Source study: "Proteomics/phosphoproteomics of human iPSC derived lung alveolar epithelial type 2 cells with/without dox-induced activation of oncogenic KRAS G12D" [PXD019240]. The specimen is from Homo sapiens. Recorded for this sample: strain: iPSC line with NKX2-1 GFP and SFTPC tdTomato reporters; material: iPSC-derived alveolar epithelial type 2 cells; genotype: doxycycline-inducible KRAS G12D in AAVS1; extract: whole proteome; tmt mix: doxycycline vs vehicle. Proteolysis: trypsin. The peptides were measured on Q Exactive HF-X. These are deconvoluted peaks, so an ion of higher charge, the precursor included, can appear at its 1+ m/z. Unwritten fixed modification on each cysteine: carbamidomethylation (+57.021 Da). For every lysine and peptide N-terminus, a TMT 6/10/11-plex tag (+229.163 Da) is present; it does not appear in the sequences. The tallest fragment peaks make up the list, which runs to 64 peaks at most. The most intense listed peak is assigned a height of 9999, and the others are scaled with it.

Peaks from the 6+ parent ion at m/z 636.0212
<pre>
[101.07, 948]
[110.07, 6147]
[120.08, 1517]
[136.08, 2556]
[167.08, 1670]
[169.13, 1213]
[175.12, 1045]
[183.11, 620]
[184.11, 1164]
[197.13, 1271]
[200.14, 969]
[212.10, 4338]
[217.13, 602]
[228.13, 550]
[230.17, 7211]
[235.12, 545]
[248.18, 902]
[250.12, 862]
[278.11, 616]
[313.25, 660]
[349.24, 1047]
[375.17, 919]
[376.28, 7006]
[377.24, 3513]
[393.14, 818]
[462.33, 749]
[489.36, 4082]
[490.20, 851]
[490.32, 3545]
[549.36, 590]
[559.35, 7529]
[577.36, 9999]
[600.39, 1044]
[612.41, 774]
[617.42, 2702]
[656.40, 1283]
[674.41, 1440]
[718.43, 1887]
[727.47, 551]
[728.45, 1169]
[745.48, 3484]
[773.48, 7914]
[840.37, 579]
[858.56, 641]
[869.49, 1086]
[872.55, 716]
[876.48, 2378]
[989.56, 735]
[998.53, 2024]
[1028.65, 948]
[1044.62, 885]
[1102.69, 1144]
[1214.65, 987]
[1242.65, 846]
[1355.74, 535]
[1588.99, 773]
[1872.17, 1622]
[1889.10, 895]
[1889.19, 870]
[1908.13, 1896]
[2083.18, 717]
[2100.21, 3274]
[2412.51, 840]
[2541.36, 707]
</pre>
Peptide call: FLSPVVPNYDNVHPNYHKEPFLQQLK (prob. 0.99)
Calculated mass: 3810.0866 Da
Precursor mass error: -0.8 ppm
Explained intensity: 81%
Bonds covered: 15 of 25
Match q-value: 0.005
Protein: Eukaryotic translation initiation factor 3 subunit L (EIF3L, Q9Y262)
Organism: Homo sapiens
Identified fragments: imm. Q at 101.07; imm. H at 110.07; imm. F at 120.08; imm. Y at 136.08; int(PV-CO) at 169.13; int(PN-CO) at 184.11; int(PV) at 197.13; int(PN) at 212.10; cleaved tag at 230.17; int(HP) at 235.12; int(NY-CO) at 250.12; int(NY) at 278.11; a1 at 349.24; int(PNY) at 375.17; y1 at 376.28; b1 at 377.24; int(NYD) at 393.14; a2 at 462.33; y2 at 489.36; int(PNYD) at 490.20; b2 at 490.32; a3 at 549.36; b3-H2O at 559.35; b3 at 577.36; y3-NH3 at 600.39; y3 at 617.42; b4-H2O at 656.40; b4 at 674.41; y4-H2O at 727.47; y4-NH3 at 728.45; y4 at 745.48; b5 at 773.48; y5 at 858.56; int(PNYHK) at 869.49; b6 at 872.55; int(PNYHKE) at 998.53; y7 at 1102.69; y18-H2O++ at 1355.74; y9 at 1588.99; y11 at 1889.10; y13-NH3 at 2083.18; y13 at 2100.21